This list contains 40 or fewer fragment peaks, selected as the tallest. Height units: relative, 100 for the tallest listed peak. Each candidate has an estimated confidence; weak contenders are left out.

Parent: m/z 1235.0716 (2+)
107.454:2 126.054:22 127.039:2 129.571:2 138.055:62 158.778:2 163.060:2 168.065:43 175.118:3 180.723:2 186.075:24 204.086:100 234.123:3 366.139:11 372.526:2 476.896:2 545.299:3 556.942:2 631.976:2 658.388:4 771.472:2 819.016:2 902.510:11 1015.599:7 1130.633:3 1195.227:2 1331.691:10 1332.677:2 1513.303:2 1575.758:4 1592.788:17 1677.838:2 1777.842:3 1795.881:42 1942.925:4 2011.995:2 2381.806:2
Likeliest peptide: NFSNDIMLLQLER plus an N-glycan near 876 Da; its composition is open
Est. probability: 90%
Observed mass: 2468.129 Da
Interpreted peaks: 138.055 = HexNAc fragment; 168.065 = HexNAc-2H2O; 175.118 = y1; 186.075 = HexNAc-H2O; 204.086 = HexNAc; 234.123 = a2; 366.139 = HexHexNAc; 545.299 = y4; 658.388 = y5; 771.472 = y6; 902.510 = y7; 1015.599 = y8; 1130.633 = y9; 1331.691 = y11; 1592.788 = Y0; 1795.881 = Y1

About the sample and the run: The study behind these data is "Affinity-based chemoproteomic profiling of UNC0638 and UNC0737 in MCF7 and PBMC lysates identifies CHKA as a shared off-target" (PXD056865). Derived from Homo sapiens. The digestion used trypsin. Source instrument: Q Exactive. These are deconvoluted peaks, so an ion of higher charge, the precursor included, can appear at its 1+ m/z.